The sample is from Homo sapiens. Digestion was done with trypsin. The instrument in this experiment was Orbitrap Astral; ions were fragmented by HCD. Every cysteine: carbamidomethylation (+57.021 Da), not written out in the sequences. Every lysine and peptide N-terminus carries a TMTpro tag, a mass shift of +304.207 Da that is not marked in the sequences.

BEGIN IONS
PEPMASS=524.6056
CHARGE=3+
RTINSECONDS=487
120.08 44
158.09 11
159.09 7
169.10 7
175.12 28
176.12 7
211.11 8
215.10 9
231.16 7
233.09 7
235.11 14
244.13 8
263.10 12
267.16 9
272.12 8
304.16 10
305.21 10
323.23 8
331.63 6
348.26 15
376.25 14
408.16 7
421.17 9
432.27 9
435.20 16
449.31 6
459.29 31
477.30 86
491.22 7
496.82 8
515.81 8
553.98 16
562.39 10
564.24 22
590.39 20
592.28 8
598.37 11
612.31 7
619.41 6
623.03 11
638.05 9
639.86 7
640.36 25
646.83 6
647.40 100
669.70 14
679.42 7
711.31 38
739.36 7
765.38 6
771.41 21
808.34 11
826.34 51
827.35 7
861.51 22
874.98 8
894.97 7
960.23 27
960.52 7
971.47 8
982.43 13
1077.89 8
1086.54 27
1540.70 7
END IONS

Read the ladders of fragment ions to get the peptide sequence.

A neutral mass of 1570.795 Da follows from the precursor at m/z 524.6056 with charge 3+.

The y ladder begins at 19.018 (water plus a proton) and is read from the C-terminus:
y1 175.12: +156.10 = R
y2 304.16: +129.04 = E
y3 435.20: +131.04 = M
y4 564.24: +129.04 = E
y5 711.31: +147.07 = F
y6 826.34: +115.03 = D
y(n) 982.43: +156.09 = a mass that would fit R, or G + V
From the last y ion to the whole peptide (MH+): 589.37 = a mass that would fit V + W, after taking off the terminal +304.21

b series (read from the N-terminus; start 1.007, a proton):
b1 376.25: +375.24 = A with the terminal +304.21
b2 477.30: +101.05 = T
b3 590.39: +113.09 = L/I
b4 647.40: +57.01 = G
b6 861.51: +214.11 = a mass that would fit D + V

Given the precursor mass, the b ion at 647.40 and the y ion at 826.34 break bonds that are 99.07 apart: V

Peptide: ATIGVDFEMER | calculated mass: 1570.799 Da. Telling L from I takes more than these masses.

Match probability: 0.99
Marked peaks:
- imm(F), 120.08
- y1-17, 158.09
- y1, 175.12
- int(VD), 215.10
- int(DF-28), 235.11
- int(DF), 263.10
- int(GVD), 272.12
- y2, 304.16
- intact tag, 305.21
- a1, 348.26
- b1, 376.25
- int(FEM), 408.16
- y3, 435.20
- a2, 449.31
- b2-18, 459.29
- b2, 477.30
- a3, 562.39
- y4, 564.24
- b3, 590.39
- a4, 619.41
- b4, 647.40
- y5, 711.31
- y6-18, 808.34
- y6, 826.34
- b6, 861.51
- y8, 982.43